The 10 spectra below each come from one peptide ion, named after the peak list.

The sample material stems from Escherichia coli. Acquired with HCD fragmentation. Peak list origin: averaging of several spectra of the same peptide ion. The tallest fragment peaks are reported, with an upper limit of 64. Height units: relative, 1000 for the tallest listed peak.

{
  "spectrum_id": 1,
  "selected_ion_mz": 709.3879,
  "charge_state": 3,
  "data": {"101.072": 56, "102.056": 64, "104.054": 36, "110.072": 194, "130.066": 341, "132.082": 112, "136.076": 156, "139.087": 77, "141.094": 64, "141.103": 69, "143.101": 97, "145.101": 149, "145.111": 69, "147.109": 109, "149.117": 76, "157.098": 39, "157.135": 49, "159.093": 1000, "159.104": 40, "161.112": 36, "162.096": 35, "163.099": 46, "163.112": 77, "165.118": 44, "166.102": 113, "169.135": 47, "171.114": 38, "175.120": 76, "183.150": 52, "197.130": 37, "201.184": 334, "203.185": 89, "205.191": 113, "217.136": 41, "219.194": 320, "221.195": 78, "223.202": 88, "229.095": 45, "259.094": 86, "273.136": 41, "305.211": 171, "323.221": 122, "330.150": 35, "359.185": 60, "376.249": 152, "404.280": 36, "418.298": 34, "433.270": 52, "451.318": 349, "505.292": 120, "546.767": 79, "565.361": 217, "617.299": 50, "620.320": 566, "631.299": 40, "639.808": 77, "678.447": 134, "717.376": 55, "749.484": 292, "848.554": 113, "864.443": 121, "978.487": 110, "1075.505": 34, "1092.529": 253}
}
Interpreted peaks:
451.318 y1 +K(+304.21)
565.361 y2 +N
678.447 y3 +L
749.484 y4 +A
848.554 y5 +V
376.249 b1 +(+304.21)-A
505.292 b2 +E
620.320 b3 +D
717.376 b4 +P
864.443 b5 +F
978.487 b6 +N
1092.529 b7 +N
1075.505 b7-NH3
171.114 internal VA
229.095 internal NN
102.056 imm E
159.093 imm W
305.211 intact tag
ID: (+304.21)-AEDPFNNWVALNK(+304.21) - firm
Mods: an iTRAQ 8-plex tag on the N-terminus and an iTRAQ 8-plex tag on K13 | Organism: Escherichia coli

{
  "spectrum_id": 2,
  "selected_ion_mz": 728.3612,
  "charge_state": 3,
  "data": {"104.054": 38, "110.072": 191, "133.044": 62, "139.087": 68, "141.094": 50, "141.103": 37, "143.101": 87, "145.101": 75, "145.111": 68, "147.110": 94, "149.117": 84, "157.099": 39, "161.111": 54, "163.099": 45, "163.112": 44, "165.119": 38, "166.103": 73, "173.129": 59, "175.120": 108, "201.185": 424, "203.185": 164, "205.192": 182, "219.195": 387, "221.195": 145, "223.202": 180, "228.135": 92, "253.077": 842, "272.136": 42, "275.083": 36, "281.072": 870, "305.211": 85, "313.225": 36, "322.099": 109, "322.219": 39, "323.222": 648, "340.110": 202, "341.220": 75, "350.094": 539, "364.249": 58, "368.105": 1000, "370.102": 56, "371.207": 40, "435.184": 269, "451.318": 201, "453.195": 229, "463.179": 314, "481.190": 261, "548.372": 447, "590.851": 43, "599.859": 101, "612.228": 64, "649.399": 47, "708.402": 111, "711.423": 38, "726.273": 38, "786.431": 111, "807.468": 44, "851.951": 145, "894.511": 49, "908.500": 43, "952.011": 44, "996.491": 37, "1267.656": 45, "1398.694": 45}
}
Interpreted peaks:
451.318 y1 +K(+304.21)
548.372 y2 +P
708.402 y3 +C(+57.02)
807.468 y4 +V
894.511 y5 +S
1267.656 y8 +NC(+57.02)V
1398.694 y9 +M
104.054 imm M
110.072 imm H
133.044 imm C(cam)
305.211 intact tag
ID: (+304.21)-C(+39.99)HSIMNC(+57.02)VSVC(+57.02)PK(+304.21) - good
Mods: an iTRAQ 8-plex tag on the N-terminus, cyclised carbamidomethylation on C1, carbamidomethylation on C7, carbamidomethylation on C11 and an iTRAQ 8-plex tag on K13 | Organism: Escherichia coli

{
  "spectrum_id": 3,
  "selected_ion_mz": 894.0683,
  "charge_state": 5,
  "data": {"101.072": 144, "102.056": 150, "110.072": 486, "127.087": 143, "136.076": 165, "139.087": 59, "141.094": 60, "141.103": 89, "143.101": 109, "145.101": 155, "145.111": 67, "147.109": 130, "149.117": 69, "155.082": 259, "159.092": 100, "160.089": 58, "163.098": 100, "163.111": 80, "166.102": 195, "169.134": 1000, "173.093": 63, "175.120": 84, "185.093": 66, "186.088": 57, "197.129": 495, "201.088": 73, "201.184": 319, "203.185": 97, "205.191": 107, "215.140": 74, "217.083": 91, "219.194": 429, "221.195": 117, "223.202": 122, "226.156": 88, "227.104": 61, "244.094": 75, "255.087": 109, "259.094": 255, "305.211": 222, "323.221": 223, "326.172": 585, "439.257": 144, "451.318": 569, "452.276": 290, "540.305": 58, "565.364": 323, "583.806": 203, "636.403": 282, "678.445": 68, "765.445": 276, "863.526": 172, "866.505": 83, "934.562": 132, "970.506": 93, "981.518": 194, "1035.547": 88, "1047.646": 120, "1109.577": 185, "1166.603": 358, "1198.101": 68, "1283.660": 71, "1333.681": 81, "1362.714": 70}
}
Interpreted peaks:
451.318 y1 +K(+304.21)
678.445 y3 +NL
863.526 y5 +GQ
934.562 y6 +A
1047.646 y7 +L
439.257 y9^3 +HM
1198.101 y19^2
1333.681 y22^2 +TAV
1035.547 y26^3
452.276 b1 +(+304.21)-F
565.364 b2 +L
636.403 b3 +A
765.445 b4 +E
981.518 b6 +TD
1109.577 b7 +Q
1166.603 b8 +G
1362.714 b10 +PV
326.172 internal PVE
540.305 internal PVEIT
101.072 imm Q
102.056 imm E
110.072 imm H
305.211 intact tag
ID: (+304.21)-FLAETDQGPVPVEITAVEDDHVVVDGNHMLAGQNLK(+304.21) - good
Mods: an iTRAQ 8-plex tag on the N-terminus and an iTRAQ 8-plex tag on K36 | Organism: Escherichia coli

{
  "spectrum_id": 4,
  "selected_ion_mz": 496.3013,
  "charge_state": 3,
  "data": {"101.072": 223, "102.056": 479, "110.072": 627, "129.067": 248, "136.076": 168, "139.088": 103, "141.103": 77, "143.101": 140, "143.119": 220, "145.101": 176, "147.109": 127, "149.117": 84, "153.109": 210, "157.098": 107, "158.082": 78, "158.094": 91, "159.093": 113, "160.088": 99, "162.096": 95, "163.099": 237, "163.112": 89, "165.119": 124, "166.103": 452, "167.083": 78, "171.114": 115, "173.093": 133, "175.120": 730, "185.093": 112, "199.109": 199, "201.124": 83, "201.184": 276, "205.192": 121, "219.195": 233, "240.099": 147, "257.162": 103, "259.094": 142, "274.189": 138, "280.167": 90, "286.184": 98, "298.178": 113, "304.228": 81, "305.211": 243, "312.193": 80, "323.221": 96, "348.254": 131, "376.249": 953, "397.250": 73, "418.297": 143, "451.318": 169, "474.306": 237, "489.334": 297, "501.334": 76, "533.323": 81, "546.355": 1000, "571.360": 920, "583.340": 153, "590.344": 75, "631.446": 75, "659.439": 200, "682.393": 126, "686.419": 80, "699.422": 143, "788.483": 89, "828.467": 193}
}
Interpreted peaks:
175.120 y1 +R
274.189 y2 +V
474.306 y4 +SL
571.360 y5 +P
286.184 y5^2
699.422 y6 +Q
828.467 y7 +E
376.249 b1 +(+304.21)-A
489.334 b2 +I
546.355 b3 +G
659.439 b4 +I
788.483 b5 +E
158.094 y1-NH3
257.162 y2-NH3
682.393 y6-NH3
348.254 a1
631.446 a4
143.119 internal IG-CO
157.098 internal PS-CO
167.083 internal PS-H2O
171.114 internal IG
185.093 internal PS
201.124 internal SL
280.167 internal PSL-H2O
298.178 internal PSL
397.250 internal PSLV
101.072 imm Q
102.056 imm E
305.211 intact tag
ID: (+304.21)-AIGIEQPSLVR - firm
Mods: an iTRAQ 8-plex tag on the N-terminus | Organism: Escherichia coli

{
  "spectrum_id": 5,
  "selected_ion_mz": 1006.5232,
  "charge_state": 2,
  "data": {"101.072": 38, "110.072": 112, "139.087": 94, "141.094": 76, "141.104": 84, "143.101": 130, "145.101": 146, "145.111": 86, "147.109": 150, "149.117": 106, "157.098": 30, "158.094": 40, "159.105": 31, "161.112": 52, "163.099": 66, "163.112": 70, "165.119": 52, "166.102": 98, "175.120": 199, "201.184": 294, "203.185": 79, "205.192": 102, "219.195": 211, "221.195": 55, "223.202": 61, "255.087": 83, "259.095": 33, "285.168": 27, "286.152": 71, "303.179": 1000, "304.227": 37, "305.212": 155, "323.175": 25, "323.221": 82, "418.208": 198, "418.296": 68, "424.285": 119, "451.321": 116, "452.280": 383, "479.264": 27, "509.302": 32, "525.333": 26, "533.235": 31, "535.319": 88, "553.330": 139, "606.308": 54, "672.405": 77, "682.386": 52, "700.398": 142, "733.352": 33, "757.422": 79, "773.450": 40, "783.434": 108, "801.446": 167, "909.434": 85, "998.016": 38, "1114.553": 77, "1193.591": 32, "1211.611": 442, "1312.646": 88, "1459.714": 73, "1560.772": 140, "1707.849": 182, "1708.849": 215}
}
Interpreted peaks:
175.120 y1 +R
303.179 y2 +Q
418.208 y3 +D
533.235 y4 +D
733.352 y6 +TV
1114.553 y10
1211.611 y11 +P
606.308 y11^2
1312.646 y12 +T
1459.714 y13 +F
1560.772 y14 +T
452.280 b1 +(+304.21)-F
553.330 b2 +T
700.398 b3 +F
801.446 b4 +T
158.094 y1-NH3
285.168 y2-H2O
286.152 y2-NH3
1193.591 y11-H2O
535.319 b2-H2O
682.386 b3-H2O
783.434 b4-H2O
424.285 a1
525.333 a2
672.405 a3
773.450 a4
998.016 p-NH3^2
157.098 internal GV
323.175 internal PPQ
479.264 internal PPQGV
101.072 imm Q
305.212 intact tag
ID: (+304.21)-FTFTPPQGVTVDDQR - firm
Mods: an iTRAQ 8-plex tag on the N-terminus | Organism: Escherichia coli

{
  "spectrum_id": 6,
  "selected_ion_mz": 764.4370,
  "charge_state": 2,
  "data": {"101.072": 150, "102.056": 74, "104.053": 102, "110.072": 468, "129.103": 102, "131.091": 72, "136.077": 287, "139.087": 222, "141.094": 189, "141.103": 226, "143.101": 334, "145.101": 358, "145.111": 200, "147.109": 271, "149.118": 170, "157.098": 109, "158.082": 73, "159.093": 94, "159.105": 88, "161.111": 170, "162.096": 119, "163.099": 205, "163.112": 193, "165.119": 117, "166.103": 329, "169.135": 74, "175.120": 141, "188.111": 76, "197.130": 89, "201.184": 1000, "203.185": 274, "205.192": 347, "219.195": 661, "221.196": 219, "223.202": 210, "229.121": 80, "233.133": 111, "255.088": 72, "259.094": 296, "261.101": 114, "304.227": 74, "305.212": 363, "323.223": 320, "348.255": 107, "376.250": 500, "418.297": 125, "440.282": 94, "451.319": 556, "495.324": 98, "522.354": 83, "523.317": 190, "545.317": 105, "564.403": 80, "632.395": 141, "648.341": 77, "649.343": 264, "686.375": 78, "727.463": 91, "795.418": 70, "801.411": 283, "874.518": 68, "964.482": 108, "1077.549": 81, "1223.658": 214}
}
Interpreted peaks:
451.319 y1 +K(+304.21)
564.403 y2 +L
727.463 y3 +Y
376.250 b1 +(+304.21)-A
523.317 b2 +F
686.375 b3 +Y
801.411 b4 +D
964.482 b5 +Y
1077.549 b6 +L
348.255 a1
495.324 a2
136.077 imm Y
305.212 intact tag
ID: (+304.21)-AFYDYLK(+304.21) - firm
Mods: an iTRAQ 8-plex tag on the N-terminus and an iTRAQ 8-plex tag on K7 | Organism: Escherichia coli

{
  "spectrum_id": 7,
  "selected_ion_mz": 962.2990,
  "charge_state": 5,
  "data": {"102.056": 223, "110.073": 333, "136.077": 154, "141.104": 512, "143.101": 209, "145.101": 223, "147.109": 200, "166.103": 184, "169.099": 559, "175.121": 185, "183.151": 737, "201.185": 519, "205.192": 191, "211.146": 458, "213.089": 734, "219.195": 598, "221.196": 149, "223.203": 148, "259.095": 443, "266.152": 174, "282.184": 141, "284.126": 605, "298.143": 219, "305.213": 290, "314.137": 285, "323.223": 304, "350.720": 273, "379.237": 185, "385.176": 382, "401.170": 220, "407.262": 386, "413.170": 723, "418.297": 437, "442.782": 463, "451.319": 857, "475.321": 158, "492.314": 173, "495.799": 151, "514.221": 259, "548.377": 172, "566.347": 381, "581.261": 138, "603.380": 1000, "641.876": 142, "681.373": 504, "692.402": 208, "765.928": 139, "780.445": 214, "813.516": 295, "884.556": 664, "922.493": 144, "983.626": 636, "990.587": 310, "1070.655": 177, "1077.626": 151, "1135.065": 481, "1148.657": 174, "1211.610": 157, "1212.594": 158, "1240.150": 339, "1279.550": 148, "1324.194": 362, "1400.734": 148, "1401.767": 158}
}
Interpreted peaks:
451.319 y1 +K(+304.21)
566.347 y2 +D
681.373 y3 +D
780.445 y4 +V
990.587 y6 +PL
495.799 y6^2
1077.626 y7 +S
1148.657 y8 +A
1400.734 y10 +HD
1135.065 y18^2
1240.150 y20^2 +PL
1324.194 y22^2 +PA
418.297 b1 +(+304.21)-I
475.321 b2 +G
603.380 b3 +Q
813.516 b5 +PL
884.556 b6 +A
983.626 b7 +V
1070.655 b8 +S
266.152 internal PAP
282.184 internal PLA
284.126 internal PDA
298.143 internal AEP
314.137 internal TPD
379.237 internal PAPL
385.176 internal TPDA
413.170 internal PDAE
581.261 internal PDAEPA
102.056 imm E
110.073 imm H
305.213 intact tag
ID: (+304.21)-IGQPLAVSTETFVTPDAEPAPLPAEEIEAEHDASPLVDDK(+304.21) - good
Mods: an iTRAQ 8-plex tag on the N-terminus and an iTRAQ 8-plex tag on K40 | Organism: Escherichia coli

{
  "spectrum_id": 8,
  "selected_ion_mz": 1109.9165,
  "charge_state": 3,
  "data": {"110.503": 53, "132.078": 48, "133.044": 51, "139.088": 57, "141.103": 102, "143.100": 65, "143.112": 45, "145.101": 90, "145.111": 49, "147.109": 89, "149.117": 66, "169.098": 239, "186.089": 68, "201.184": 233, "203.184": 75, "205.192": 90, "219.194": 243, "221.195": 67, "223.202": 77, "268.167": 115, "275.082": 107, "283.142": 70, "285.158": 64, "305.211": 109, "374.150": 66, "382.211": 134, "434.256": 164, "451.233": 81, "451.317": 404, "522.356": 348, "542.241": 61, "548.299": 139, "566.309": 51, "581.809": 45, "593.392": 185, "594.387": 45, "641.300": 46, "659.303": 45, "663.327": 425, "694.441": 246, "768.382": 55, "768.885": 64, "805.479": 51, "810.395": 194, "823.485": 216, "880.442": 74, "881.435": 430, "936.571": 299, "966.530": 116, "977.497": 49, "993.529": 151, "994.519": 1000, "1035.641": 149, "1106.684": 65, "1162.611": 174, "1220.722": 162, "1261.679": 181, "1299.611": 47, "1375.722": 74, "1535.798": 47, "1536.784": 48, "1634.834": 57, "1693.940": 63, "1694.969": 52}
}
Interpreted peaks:
451.317 y1 +K(+304.21)
522.356 y2 +A
593.392 y3 +A
694.441 y4 +T
823.485 y5 +E
936.571 y6 +L
1035.641 y7 +V
1106.684 y8 +A
1220.722 y9 +N
1693.940 y14
434.256 b1 +(+304.21)-E
548.299 b2 +N
663.327 b3 +N(+0.98)
810.395 b4 +F
881.435 b5 +A
994.519 b6 +L
1162.611 b8 +PA
1261.679 b9 +V
1375.722 b10 +N
1634.834 b12 +C(+57.02)V
805.479 y5-H2O
977.497 b6-NH3
966.530 a6
141.103 internal PA-CO
169.098 internal PA
186.089 internal NA
268.167 internal PAV
275.082 internal NC(+57.02)
285.158 internal AVN
374.150 internal VNC(+57.02)
382.211 internal PAVN
542.241 internal PAVNC(+57.02)
133.044 imm C(cam)
305.211 intact tag
594.387 y3 13C
1694.969 y14 13C
ID: (+304.21)-ENN(+0.98)FALPAVNC(+57.02)VGTDSINAVLETAAK(+304.21) - good
Mods: an iTRAQ 8-plex tag on the N-terminus, deamidation on N3, carbamidomethylation on C11 and an iTRAQ 8-plex tag on K26 | Organism: Escherichia coli

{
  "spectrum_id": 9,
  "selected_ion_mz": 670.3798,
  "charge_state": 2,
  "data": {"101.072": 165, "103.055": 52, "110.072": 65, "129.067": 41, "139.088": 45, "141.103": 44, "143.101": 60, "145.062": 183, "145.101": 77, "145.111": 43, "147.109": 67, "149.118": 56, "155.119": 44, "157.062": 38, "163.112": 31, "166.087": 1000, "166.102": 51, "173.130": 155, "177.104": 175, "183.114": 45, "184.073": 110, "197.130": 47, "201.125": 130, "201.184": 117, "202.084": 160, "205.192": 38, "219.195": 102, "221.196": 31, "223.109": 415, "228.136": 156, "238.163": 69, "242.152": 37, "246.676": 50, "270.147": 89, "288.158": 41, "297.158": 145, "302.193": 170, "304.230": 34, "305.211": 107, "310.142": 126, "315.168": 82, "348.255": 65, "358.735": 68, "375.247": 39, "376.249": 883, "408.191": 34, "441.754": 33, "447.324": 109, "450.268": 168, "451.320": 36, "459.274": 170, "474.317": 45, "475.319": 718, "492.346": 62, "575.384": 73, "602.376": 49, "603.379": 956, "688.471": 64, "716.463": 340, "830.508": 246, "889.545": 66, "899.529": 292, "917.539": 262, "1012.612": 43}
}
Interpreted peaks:
166.087 y1 +F
223.109 y2 +G
310.142 y3 +S
376.249 b1 +(+304.21)-A
475.319 b2 +V
603.379 b3 +Q
716.463 b4 +L
830.508 b5 +N
917.539 b6 +S
899.529 b6-H2O
1012.612 b7-H2O
348.255 a1
447.324 a2
575.384 a3
688.471 a4
889.545 a6
145.062 internal SG
173.130 internal SL-CO
183.114 internal SL-H2O
184.073 internal NS-H2O
201.125 internal SL
202.084 internal NS
228.136 internal VQ
242.152 internal QL
270.147 internal SLS-H2O
288.158 internal SLS
297.158 internal LNS-H2O
315.168 internal LNS
101.072 imm Q
305.211 intact tag
ID: (+304.21)-AVQLNSLSGF - firm
Mods: an iTRAQ 8-plex tag on the N-terminus | Organism: Escherichia coli

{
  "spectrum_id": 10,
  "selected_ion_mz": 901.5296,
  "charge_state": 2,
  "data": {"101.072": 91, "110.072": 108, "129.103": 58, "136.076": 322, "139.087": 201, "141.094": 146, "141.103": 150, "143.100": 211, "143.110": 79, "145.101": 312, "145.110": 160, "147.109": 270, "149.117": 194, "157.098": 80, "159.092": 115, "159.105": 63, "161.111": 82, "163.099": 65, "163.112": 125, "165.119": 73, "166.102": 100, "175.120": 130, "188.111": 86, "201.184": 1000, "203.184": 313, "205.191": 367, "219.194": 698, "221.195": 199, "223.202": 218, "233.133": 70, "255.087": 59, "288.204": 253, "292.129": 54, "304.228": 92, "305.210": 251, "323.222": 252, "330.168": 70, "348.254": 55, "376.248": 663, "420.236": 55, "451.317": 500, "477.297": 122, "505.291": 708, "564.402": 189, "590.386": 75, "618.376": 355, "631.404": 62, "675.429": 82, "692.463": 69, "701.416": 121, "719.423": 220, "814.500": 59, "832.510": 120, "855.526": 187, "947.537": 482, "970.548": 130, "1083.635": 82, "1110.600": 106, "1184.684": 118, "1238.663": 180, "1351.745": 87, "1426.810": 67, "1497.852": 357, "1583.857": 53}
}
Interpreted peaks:
451.317 y1 +K(+304.21)
564.402 y2 +L
692.463 y3 +Q
855.526 y4 +Y
970.548 y5 +D
1083.635 y6 +L
1184.684 y7 +T
1426.810 y9 +EI
376.248 b1 +(+304.21)-A
505.291 b2 +E
618.376 b3 +I
719.423 b4 +T
832.510 b5 +L
947.537 b6 +D
1110.600 b7 +Y
1238.663 b8 +Q
1351.745 b9 +L
675.429 y3-NH3
701.416 b4-H2O
814.500 b5-H2O
348.254 a1
477.297 a2
590.386 a3
292.129 internal YQ
330.168 internal TLD
101.072 imm Q
136.076 imm Y
305.210 intact tag
ID: (+304.21)-AEITLDYQLK(+304.21) - firm
Mods: an iTRAQ 8-plex tag on the N-terminus and an iTRAQ 8-plex tag on K10 | Organism: Escherichia coli